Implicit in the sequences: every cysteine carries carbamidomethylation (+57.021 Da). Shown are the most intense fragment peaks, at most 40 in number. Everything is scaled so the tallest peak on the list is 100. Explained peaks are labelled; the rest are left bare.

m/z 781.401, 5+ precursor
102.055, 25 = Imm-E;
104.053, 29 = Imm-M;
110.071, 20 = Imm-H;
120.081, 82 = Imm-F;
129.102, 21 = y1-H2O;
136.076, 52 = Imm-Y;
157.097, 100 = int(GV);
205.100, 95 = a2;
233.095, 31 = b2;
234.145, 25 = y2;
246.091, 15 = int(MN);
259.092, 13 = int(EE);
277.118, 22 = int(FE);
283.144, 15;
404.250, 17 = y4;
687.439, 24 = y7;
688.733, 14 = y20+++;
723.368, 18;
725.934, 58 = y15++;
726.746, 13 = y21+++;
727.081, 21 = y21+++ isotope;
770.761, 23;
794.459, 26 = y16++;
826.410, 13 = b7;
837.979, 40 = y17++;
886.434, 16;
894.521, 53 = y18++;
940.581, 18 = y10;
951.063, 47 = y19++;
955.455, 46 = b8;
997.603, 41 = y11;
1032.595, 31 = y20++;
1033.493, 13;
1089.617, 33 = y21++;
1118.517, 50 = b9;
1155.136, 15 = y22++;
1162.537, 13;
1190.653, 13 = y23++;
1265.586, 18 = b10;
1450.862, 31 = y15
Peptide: TMETLHLEYFEEAMNYLLSHPEVKGPGVGLLGISK (high)
Mods: none
Monoisotopic mass: 3901.9634 Da
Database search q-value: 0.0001
From protein: Acyl-coenzyme A thioesterase 2, mitochondrial (ACOT2, P49753)
Organism: Homo sapiens
Observed mass: 3901.969 Da

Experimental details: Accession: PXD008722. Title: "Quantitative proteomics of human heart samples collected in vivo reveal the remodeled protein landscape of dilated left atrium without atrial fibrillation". The specimen is from Homo sapiens. The sample: material: right atrium biopsy; clinical group: mitral valve regurgitation; fraction: 5. Proteins were digested with trypsin. Which instrument and fragmentation? Q Exactive and HCD.